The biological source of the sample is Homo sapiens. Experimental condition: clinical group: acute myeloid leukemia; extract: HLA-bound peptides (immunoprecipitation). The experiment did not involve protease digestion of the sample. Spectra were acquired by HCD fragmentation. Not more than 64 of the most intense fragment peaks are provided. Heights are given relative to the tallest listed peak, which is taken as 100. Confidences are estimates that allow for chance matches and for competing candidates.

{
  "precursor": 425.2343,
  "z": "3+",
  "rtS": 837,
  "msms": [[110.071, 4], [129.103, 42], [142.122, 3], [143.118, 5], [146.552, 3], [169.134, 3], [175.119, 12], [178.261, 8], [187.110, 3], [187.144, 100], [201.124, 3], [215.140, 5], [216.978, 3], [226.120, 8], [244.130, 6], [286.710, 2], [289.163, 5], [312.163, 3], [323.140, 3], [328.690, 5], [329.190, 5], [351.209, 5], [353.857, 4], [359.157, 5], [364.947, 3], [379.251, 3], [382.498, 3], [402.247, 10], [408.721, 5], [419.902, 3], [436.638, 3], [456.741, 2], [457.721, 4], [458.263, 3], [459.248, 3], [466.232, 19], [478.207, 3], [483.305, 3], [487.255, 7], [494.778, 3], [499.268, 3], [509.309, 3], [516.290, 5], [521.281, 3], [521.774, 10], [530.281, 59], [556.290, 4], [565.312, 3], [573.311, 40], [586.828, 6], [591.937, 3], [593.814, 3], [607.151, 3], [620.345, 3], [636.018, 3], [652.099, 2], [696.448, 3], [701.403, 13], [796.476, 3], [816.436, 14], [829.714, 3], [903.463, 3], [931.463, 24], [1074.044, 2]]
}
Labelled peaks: y1 175.119; a2 187.144; b2 215.140; internal KD 244.130; y2 289.163; y6(2+) 351.209; y9(3+) 353.857; internal KDD 359.157; y3 402.247; y7(2+) 408.721; y8-17(2+) 457.721; b4 458.263; y8(2+) 466.232; internal KDDK 487.255; y4-17 499.268; y4 516.290; y9-18(2+) 521.281; y9-17(2+) 521.774; y9(2+) 530.281; y5-17 556.290; y5 573.311; y10(2+) 586.828; y6 701.403; y7 816.436; y8 931.463
What it could be:
* TIKDDKGNLNR	99%
Mods: none
Molecular formula: C52H92N18O19
Explained intensity: 69%
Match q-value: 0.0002
Taxon: Homo sapiens
Residues whose order the peaks leave open: none